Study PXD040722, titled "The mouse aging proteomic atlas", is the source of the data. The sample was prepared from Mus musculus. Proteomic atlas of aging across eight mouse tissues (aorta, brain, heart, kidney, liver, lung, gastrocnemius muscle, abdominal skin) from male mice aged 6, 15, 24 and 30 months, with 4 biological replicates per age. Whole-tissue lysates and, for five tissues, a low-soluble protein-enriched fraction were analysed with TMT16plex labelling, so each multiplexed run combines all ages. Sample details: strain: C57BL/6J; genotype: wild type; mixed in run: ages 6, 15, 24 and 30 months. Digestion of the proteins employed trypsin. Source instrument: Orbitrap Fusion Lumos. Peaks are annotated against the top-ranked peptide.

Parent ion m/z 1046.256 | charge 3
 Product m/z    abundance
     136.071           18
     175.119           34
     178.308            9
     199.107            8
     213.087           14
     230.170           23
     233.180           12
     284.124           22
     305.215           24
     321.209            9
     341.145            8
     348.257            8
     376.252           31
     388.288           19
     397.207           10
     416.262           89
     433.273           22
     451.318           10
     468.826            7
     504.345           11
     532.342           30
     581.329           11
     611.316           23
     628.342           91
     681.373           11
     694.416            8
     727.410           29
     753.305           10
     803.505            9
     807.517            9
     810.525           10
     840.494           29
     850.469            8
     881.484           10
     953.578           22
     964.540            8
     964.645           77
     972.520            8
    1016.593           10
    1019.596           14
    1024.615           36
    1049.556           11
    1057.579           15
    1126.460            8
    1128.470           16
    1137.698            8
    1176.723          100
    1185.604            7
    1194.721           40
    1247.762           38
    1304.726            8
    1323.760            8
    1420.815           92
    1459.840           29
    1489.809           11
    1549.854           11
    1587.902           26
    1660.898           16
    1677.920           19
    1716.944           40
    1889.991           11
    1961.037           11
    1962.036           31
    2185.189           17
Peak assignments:
- 175.119: y1+ +R
- 416.262: y3+ +IQ
- 628.342: y5+ +PD
- 727.410: y6+ +V
- 840.494: y7+ +L
- 953.578: y8+ +L
- 1024.615: y9+ +A
- 1137.698: y10+ +L
- 1194.721: y11+ +G
- 1323.760: y12+ +E
- 1420.815: y13+ +P
- 1549.854: y14+ +E
- 1677.920: y15+ +Q
- 1889.991: y17+ +PD
- 1961.037: y18+ +A
- 376.252: b1+ +(tmtpro)-A
- 433.273: b2+ +G
- 532.342: b3+ +V
- 964.645: b4+ +K(tmtpro)
- 1176.723: b6+ +PD
- 1247.762: b7+ +A
- 1459.840: b9+ +PD
- 1587.902: b10+ +Q
- 1716.944: b11+ +E
- 611.316: y5-NH3+
- 1660.898: y15-NH3+
- 850.469: b11-NH3++
- 348.257: a1+
- 504.345: a3+
- 213.087: internal-PD
- 284.124: internal-PDA
- 341.145: internal-PDQ
- 397.207: internal-PEGL
- 581.329: internal-PEGLAL
- 305.215: tag ion
Interpretation: (tmtpro)-AGVK(tmtpro)PDAPDQEPEGLALLVPDIQR (99%)
Modifications: a TMTpro tag on the N-terminus and a TMTpro tag on K4
Chemical formula: C127[13C]14H232N32[15N]4O43
Bonds covered: 19 of 23
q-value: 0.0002
Protein: Dual E2 ubiquitin-conjugating enzyme/E3 ubiquitin-protein ligase BIRC6 (Birc6, O88738)
Observed mass: 3135.746 Da